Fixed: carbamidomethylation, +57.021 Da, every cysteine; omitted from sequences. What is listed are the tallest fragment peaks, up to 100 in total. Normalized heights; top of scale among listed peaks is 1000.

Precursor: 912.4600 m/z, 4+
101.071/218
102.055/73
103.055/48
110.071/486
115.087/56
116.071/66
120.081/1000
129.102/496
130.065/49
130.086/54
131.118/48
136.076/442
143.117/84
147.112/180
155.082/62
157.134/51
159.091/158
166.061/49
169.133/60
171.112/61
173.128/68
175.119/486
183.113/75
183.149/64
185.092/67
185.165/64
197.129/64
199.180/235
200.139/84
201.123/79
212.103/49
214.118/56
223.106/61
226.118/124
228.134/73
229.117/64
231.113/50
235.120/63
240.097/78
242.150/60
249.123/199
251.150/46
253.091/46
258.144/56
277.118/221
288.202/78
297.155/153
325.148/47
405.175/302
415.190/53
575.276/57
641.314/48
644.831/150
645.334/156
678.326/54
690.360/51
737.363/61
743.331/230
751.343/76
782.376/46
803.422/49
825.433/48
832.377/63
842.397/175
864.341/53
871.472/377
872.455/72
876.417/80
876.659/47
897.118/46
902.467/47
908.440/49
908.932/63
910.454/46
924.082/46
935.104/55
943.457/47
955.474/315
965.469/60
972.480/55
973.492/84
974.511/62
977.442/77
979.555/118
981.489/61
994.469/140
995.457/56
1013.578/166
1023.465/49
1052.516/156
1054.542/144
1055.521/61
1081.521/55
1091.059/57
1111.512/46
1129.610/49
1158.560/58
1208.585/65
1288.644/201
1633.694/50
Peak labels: immonium F = 120.08 | immonium H = 110.07 | y1 = 175.12 | y8 = 955.47 | b3 = 405.18 | y6 = 743.33 | b2 = 277.12 | immonium Q = 101.07 | y11 = 1288.64 | a2 = 249.12 | y7 = 842.40 | y11(2+) 13C = 645.33 | y11(2+) = 644.83 | y9 = 1054.54 | immonium E = 102.06 | y19(2+) = 1158.56 | y18-NH3(2+) = 1081.52 | y25(3+) = 972.48 | y15(2+) = 908.44
Ranking:
1. FEQVNLLDSNAVHHIIHDFQPHVIVHCAAER as its M+1 isotope, fair
2. FEQVNLLDSNAVHHIIHDFQ(+0.98)PHVIVHCAAER, speculative
Protein: Methionine adenosyltransferase 2 subunit beta (MAT2B, Q9NZL9)
Protein positions: 67-97
Neutral mass: 3645.811 Da (M+1 peak)

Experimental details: Derived from Homo sapiens. Conditions of this sample: material: primary fibroblasts; treatment: interleukin 1-beta; extract: cytoplasmic fraction; method: Q Exactive, data-dependent, label-free. Protease used: trypsin. Fragmentation: HCD.